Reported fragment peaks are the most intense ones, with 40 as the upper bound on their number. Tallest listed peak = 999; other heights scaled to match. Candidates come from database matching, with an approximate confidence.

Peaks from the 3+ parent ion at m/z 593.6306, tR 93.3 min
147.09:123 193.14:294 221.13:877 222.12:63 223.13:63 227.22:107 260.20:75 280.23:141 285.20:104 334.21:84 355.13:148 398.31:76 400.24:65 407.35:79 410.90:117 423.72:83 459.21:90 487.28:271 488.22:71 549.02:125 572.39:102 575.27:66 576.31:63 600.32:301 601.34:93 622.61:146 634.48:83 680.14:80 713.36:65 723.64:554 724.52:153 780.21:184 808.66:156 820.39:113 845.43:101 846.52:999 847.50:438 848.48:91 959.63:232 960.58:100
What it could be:
#1 M[Dioxidation]GLSDFHIPDNLFLK - fairly high, 90%
Mods: dioxidation on M1
Molecular formula: C81H123N19O24S
Mass error: -0.5 ppm
Intensity explained: 69%
Backbone bonds with an ion: 12 of 14
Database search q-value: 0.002
Observed mass: 1777.870 Da
Residues the ladder does not order: P9-D10, N11-L12
Peak assignments:
y7	846.52
b2	221.13
y12²⁺	723.64
y7+i	847.50
a2	193.14
y8	959.63
y13²⁺	780.21
y14²⁺	808.66
y10²⁺	622.61
y9²⁺	549.02
y1	147.09
b7²⁺	410.90
b7	820.39
y8+i	960.58
b3	334.21
y7²⁺	423.72
y5	634.48
y11²⁺	680.14
y3	407.35
y2	260.20

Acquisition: Plasma EVs isolated by size-exclusion chromatography, digested with PreOmics kit, analysed on EASY-nLC 1200 with Orbitrap Fusion Lumos, DDA, 90 min gradient. Cleaved with trypsin. MS/MS on Orbitrap Fusion Lumos, fragmentation by HCD. MS2 resolution: low (0.5 m/z tolerance).